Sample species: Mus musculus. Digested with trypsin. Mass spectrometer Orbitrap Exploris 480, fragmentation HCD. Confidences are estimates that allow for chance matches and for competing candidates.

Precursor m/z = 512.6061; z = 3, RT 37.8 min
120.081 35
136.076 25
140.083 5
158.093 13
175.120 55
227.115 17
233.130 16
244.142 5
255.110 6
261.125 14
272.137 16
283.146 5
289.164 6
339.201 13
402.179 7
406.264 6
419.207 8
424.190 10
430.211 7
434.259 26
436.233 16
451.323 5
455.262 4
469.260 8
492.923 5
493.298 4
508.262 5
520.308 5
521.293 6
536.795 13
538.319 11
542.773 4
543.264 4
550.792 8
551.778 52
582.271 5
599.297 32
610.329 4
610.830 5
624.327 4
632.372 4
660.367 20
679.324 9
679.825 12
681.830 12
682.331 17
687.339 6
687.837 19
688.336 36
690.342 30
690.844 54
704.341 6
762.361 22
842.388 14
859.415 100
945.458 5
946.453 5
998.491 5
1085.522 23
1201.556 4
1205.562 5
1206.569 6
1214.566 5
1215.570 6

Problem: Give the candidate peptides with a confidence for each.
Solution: [TMTpro]-ESRPYYFNR 0.99

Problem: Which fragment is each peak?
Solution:
ion	m/z
imm F	120.081
imm Y	136.076
y1-NH3	158.093
y1	175.120
internal PY-CO	233.130
internal SR	244.142
internal PY	261.125
y2-NH3	272.137
y2	289.164
b3++	339.201
a1	406.264
y3-NH3	419.207
internal PYY	424.190
y6++	430.211
b1	434.259
y3	436.233
b5++	469.260
a2	493.298
y7++	508.262
b2	521.293
y8-H2O++	542.773
y8-NH3++	543.264
b6++	550.792
y8++	551.778
y4-NH3	582.271
y4	599.297
b7++	624.327
b3-NH3	660.367
y5	762.361
y6-NH3	842.388
y6	859.415
y7-NH3	998.491
y8-NH3	1085.522

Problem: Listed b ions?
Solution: b1, b2, b3, b5, b6 and b7.